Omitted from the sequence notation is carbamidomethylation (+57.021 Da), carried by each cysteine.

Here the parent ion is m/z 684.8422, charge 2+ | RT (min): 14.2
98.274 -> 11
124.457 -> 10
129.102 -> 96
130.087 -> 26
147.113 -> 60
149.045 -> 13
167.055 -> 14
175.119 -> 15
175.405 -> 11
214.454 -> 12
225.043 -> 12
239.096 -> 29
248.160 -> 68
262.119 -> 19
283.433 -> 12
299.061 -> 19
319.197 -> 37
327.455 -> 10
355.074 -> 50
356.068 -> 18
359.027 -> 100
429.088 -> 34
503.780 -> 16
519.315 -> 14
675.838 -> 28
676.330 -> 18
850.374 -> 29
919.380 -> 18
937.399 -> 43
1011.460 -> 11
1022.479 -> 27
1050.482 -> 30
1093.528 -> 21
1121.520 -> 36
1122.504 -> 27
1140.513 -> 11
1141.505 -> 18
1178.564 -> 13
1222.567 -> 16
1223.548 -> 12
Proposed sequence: SARENYESIATK
Probability: 90%
Mods: none
Calculated monoisotopic mass: 1367.6681 Da
Error: +1.3 ppm
Share of listed intensity explained: 51%
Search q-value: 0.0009
Protein's organism: Aspergillus brasiliensis
Observed mass: 1367.670 Da
Stretches of unproven order: S1-E7
Fragment assignments: y1-H2O+ (129.10) | y2+ (248.16) | y1+ (147.11) | b8+ (937.40) | y3+ (319.20) | b10+ (1121.52) | b9+ (1050.48) | b7+ (850.37) | parent-H2O++ (675.84) | y1-NH3+ (130.09) | a10+ (1093.53) | b8-H2O+ (919.38) | parent-NH3++ (676.33) | b11+ (1222.57) | y5+ (519.32)

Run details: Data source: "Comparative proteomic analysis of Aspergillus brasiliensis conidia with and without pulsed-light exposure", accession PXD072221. The sample was obtained from Aspergillus brasiliensis CBS 101740. Sample details: strain: CBS 101740; material: conidia; treatment: pulsed light; dose: 1.24 J/cm2. The proteins underwent trypsin digestion. Instrument = Q Exactive HF.